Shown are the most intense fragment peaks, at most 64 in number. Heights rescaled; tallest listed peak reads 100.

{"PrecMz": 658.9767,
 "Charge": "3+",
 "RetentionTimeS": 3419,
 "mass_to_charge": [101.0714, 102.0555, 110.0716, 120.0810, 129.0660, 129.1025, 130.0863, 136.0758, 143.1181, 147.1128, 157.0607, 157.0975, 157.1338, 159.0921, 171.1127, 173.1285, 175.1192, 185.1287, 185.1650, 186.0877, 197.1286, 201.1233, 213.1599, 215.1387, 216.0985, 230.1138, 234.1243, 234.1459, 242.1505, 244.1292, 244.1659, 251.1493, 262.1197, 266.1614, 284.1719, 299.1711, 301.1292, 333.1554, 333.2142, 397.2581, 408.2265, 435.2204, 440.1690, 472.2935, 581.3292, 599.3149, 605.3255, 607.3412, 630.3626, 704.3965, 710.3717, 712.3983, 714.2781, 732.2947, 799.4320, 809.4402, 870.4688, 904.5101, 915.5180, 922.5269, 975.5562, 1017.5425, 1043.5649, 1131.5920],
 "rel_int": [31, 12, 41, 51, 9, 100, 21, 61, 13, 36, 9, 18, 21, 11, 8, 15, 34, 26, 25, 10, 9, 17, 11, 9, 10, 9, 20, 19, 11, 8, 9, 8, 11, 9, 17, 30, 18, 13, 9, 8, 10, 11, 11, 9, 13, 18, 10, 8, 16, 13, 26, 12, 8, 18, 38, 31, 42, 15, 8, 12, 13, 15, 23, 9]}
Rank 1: YHESSQM[Oxidation]SSLVETFVSK (0.99)
PTMs: oxidation on M7
Monoisotopic mass: 1973.9041 Da
Matched intensity: 45%
Bonds covered: 10 of 16
Protein's organism: Homo sapiens
Precursor neutral mass: 1973.908 Da
Residues whose order the peaks leave open: Y1-H2, E3-Q6, T13-F14
Ions assigned: 101.0714 imm(Q); 102.0555 imm(E); 110.0716 imm(H); 120.0810 imm(F); 129.1025 y1-H2O; 130.0863 y1-NH3; 136.0758 imm(Y); 147.1128 y1; 234.1459 y2; 301.1292 b2; 333.2142 y3; 435.2204 int TFVS; 440.1690 b7++; 581.3292 y5; 710.3717 y6; 714.2781 b6-H2O; 732.2947 b6; 809.4402 y7; 904.5101 y8-H2O; 922.5269 y8

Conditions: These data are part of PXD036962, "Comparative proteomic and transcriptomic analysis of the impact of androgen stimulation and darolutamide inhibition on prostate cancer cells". Derived from Homo sapiens. Sample conditions: strain: VCaP; material: prostate cancer cell line. enzyme=trypsin. The instrument in this experiment was Q Exactive Plus; ions were fragmented by HCD.